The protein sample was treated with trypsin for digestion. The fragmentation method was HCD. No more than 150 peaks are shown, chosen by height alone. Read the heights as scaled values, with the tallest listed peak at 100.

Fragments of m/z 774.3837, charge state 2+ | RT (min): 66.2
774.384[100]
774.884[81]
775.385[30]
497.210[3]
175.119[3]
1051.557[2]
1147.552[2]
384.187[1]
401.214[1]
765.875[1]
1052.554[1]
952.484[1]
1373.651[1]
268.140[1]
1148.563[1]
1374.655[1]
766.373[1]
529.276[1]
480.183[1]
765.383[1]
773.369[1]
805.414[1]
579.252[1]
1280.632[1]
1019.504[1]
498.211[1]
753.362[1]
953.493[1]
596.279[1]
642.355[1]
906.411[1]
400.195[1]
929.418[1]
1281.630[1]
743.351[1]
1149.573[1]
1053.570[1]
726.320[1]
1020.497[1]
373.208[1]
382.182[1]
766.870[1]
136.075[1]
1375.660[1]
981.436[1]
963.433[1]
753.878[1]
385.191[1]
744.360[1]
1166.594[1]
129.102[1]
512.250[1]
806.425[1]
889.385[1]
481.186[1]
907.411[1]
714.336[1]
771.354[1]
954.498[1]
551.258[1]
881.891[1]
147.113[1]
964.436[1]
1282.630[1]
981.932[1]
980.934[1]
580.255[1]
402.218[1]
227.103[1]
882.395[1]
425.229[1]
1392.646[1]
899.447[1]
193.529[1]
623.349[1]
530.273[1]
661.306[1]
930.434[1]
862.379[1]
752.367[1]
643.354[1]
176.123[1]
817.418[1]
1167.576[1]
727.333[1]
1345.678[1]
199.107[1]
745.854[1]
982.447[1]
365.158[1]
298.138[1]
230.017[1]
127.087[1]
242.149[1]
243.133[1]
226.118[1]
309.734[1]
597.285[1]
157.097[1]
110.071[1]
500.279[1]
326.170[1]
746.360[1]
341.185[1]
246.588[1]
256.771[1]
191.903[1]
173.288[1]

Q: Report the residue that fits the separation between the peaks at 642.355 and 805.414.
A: Delta = 163.059; match: tyrosine (Y) (residue mass 163.063).

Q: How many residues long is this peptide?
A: 12 amino acid residues.

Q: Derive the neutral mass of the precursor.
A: Subtract 1.00728 from the m/z and multiply the result by 2: 1546.753 Da.

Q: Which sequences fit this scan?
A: [-17.0265]-QRNDVFYLQPER (prob. 99%)

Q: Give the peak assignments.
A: 136.075 Y immonium | 175.119 y1 | 176.123 y1 isotope | 199.107 internal-PE-28 | 226.118 internal-QP | 227.103 internal-PE | 242.149 internal-LQ | 268.140 b2 | 365.158 b3-17 | 382.182 b3 | 384.187 y3-17 | 385.191 y3-17 isotope | 401.214 y3 | 402.218 y3 isotope | 480.183 b4-17 | 481.186 b4-17 isotope | 497.210 b4 | 498.211 b4 isotope | 512.250 y4-17 | 529.276 y4 | 579.252 b5-17 | 580.255 b5-17 isotope | 596.279 b5 | 597.285 b5 isotope | 642.355 y5 | 643.354 y5 isotope | 726.320 b6-17 | 743.351 b6 | 744.360 b6 isotope | 765.383 precursor-18^2 | 765.875 precursor-17^2 | 766.373 precursor-17^2 isotope | 766.870 precursor-17^2 2nd isotope | 774.384 precursor^2 | 774.884 precursor^2 isotope | 775.385 precursor^2 2nd isotope | 805.414 y6 | 889.385 b7-17 | 906.411 b7 | 907.411 b7 isotope | 952.484 y7 | 953.493 y7 isotope | 954.498 y7 2nd isotope | 1019.504 b8 | 1051.557 y8 | 1052.554 y8 isotope | 1147.552 b9 | 1148.563 b9 isotope | 1149.573 b9 2nd isotope | 1166.594 y9 | 1280.632 y10 | 1281.630 y10 isotope | 1282.630 y10 2nd isotope | 1373.651 b11 | 1374.655 b11 isotope | 1375.660 b11 2nd isotope

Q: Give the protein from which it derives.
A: Zinc finger MYM-type protein 4 (ZMYM4, Q5VZL5), residues 1486 to 1497.

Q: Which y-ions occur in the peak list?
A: y1, y3, y4, y5, y6, y7, y8, y9 and y10.